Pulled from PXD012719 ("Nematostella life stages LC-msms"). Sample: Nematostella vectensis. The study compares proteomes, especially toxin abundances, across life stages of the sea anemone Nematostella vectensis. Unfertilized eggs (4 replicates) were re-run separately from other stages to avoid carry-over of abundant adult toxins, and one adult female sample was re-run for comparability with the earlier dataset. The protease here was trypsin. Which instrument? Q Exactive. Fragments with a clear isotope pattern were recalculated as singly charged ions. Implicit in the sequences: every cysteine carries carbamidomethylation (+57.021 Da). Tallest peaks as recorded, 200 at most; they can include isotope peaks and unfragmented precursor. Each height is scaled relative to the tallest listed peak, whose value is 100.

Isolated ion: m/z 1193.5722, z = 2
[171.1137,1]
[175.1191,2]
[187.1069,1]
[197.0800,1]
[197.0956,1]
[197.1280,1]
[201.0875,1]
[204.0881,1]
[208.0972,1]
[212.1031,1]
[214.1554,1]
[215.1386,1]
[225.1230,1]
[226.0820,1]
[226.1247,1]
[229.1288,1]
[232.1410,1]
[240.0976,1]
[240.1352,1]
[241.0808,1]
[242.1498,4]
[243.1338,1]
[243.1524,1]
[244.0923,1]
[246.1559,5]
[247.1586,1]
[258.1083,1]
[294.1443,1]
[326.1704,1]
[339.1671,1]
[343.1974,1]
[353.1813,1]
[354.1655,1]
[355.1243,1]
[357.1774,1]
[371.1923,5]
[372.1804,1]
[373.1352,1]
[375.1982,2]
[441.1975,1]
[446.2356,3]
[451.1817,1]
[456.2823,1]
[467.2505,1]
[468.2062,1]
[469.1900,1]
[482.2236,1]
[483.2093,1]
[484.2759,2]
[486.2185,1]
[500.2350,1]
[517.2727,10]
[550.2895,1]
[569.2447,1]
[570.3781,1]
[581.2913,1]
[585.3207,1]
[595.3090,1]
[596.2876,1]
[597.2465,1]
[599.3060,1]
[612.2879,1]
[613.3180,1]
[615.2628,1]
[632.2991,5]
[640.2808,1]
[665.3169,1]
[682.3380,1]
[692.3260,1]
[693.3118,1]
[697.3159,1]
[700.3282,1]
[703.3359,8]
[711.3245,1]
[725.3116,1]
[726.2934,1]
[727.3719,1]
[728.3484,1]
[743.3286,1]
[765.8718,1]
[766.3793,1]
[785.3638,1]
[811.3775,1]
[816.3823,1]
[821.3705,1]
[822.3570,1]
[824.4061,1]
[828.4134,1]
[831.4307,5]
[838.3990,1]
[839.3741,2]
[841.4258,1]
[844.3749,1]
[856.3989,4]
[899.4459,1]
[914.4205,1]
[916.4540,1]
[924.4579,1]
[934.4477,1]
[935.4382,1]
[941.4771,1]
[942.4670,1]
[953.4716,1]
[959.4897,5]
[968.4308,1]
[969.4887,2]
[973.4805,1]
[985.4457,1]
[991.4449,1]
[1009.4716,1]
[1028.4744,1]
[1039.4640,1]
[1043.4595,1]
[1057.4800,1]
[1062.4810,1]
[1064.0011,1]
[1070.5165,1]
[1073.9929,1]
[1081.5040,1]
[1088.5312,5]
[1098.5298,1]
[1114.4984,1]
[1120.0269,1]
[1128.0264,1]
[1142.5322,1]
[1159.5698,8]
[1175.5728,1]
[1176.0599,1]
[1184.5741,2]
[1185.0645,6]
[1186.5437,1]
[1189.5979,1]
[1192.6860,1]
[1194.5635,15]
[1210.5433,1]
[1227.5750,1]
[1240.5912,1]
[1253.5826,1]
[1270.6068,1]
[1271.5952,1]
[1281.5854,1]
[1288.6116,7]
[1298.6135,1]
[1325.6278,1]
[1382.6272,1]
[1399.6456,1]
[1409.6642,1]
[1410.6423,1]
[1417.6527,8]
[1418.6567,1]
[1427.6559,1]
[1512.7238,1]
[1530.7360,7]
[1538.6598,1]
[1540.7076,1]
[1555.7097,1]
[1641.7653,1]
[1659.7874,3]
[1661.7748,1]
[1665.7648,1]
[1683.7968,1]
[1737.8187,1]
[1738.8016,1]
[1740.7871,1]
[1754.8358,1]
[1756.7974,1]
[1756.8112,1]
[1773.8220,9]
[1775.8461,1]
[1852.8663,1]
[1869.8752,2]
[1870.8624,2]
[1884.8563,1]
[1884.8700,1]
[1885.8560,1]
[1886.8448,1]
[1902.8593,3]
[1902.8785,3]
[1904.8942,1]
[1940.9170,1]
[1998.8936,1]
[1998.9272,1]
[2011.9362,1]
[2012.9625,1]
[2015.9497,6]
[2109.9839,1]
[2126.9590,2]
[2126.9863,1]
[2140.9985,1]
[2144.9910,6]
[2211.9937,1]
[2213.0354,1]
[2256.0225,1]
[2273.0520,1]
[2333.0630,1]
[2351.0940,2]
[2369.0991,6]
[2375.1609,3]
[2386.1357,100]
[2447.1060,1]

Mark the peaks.
175.1191	y1 +R
246.1559	y2 +A
375.1982	y3 +E
446.2356	y4 +A
517.2727	y5 +A
632.2991	y6 +D
703.3359	y7 +A
831.4307	y8 +K
959.4897	y9 +Q
1088.5312	y10 +E
1159.5698	y11 +A
1288.6116	y12 +E
1417.6527	y13 +E
1530.7360	y14 +L
765.8718	y14^2
1659.7874	y15 +E
1773.8220	y16 +N
1902.8593	y17 +E
2015.9497	y18 +L
2144.9910	y19 +E
2273.0520	y20 +Q
242.1498	b2 +LQ
371.1923	b3 +E
484.2759	b4 +L
613.3180	b5 +E
856.3989	b7 +NE
969.4887	b8 +L
1098.5298	b9 +E
1227.5750	b10 +E
1298.6135	b11 +A
1427.6559	b12 +E
1555.7097	b13 +Q
1683.7968	b14 +K
1754.8358	b15 +A
1869.8752	b16 +D
935.4382	b16^2
1940.9170	b17 +A
2011.9362	b18 +A
2140.9985	b19 +E
229.1288	y2-NH3
941.4771	y9-H2O
942.4670	y9-NH3
1070.5165	y10-H2O
1142.5322	y11-NH3
1270.6068	y12-H2O
1399.6456	y13-H2O
700.3282	y13-H2O^2
1512.7238	y14-H2O
1641.7653	y15-H2O
1756.7974	y16-NH3
1884.8563	y17-H2O
1998.9272	y18-NH3
2126.9863	y19-H2O
1064.0011	y19-H2O^2
2256.0225	y20-NH3
1128.0264	y20-H2O^2
225.1230	b2-NH3
353.1813	b3-H2O
354.1655	b3-NH3
467.2505	b4-NH3
595.3090	b5-H2O
596.2876	b5-NH3
838.3990	b7-H2O
839.3741	b7-NH3
1081.5040	b9-NH3
1210.5433	b10-NH3
1281.5854	b11-NH3
1737.8187	b15-NH3
1062.4810	b19-NH3^2
214.1554	a2
343.1974	a3
456.2823	a4
585.3207	a5
828.4134	a7
1184.5741	parent-H2O^2
1185.0645	parent-NH3^2
2386.1357	parent
201.0875	int EA
215.1386	int EL-CO
226.0820	int EN-H2O
240.0976	int QE-H2O
243.1338	int EL
244.0923	int EN
258.1083	int QE
339.1671	int LEN-H2O
355.1243	int ENE-H2O
357.1774	int LEN
373.1352	int ENE
486.2185	int ELEN
500.2350	int QELE
226.1247	b2-NH3 M+1
243.1524	b2 M+1
247.1586	y2 M+1
766.3793	y14^2 M+1
1418.6567	y13 M+1
1885.8560	y17-H2O M+1
1886.8448	y17-H2O M+2

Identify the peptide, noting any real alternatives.
LQELENELEEAEQKADAAEAR (prob. 0.99)

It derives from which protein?
Tropomyosin (NEMVEDRAFT_v1g237239, Q6S5G5), residues 127 to 147.